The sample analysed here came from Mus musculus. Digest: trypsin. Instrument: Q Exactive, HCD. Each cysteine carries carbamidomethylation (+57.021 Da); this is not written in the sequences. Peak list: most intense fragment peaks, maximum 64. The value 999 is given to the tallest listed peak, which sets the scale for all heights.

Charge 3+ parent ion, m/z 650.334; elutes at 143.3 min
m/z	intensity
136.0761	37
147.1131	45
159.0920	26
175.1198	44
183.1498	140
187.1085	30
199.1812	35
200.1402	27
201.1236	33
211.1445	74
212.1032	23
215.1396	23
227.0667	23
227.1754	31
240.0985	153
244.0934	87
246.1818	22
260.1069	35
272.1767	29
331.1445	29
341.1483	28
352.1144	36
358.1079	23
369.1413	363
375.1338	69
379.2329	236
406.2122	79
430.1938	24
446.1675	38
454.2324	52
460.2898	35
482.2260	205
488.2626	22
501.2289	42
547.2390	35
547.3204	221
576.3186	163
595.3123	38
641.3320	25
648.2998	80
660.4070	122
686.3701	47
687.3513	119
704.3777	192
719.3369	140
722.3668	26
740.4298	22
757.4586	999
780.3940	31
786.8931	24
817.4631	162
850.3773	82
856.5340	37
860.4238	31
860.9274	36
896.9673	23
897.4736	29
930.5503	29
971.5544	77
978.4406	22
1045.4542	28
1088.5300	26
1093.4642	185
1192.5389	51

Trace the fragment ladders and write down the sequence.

The 3+ precursor at m/z 650.334 corresponds to a neutral mass of 1947.980 Da.

Starting from water plus a proton (19.018), the y series reads from the C-terminus:
y1 175.1198: +156.1020 = R
y ion 460.2898: +285.1700 = a gap that this step does not resolve
y ion 547.3204: +87.0306 = S
y ion 660.4070: +113.0866 = L/I
y ion 757.4586: +97.0516 = P
y ion 856.5340: +99.0754 = V
y ion 971.5544: +115.0204 = D
Going from the last y ion to the whole peptide (MH+): 977.43 = a gap that this step does not resolve

b ions, from the N-terminus, starting at a proton (1.007):
b2 200.1402: +199.1329 = a gap that could be A + K
b4 430.1938: +230.0536 = possibly D + D
b5 501.2289: +71.0351 = A
b6 648.2998: +147.0709 = F
b7 719.3369: +71.0371 = A
b8 850.3773: +131.0404 = M
b9 978.4406: +128.0633 = Q
b10 1093.4642: +115.0236 = D
b11 1192.5389: +99.0747 = V

That gives [gap 199.1329][gap 230.0536]AFAMQDVPLS[gap 285.1700]R; these steps do not settle the rest. Each L may be isoleucine.

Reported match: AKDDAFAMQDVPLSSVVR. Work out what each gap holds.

The gap of 199.1329 is AK, calculated 199.132.
The gap of 230.0536 is DD, calculated 230.054.
The gap of 285.1700 is SVV, calculated 285.169.
Whole peptide: calculated 1947.972 Da, measured 1947.980.

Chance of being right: 99%
Labelled peaks:
175.12  y1
183.15  int(PL-CO)
187.11  int(SV)
200.14  b2
201.12  int(LS)
211.14  int(PL)
244.09  int(QD)
260.11  int(MQ)
331.14  int(AMQ)
375.13  int(MQD)
379.23  y7++
430.19  b4
460.29  y4
501.23  b5
547.24  b10++
547.32  y5
648.30  b6
660.41  y6
719.34  b7
740.43  y7-NH3
757.46  y7
850.38  b8
856.53  y8
971.55  y9
978.44  b9
1093.46  b10
1192.54  b11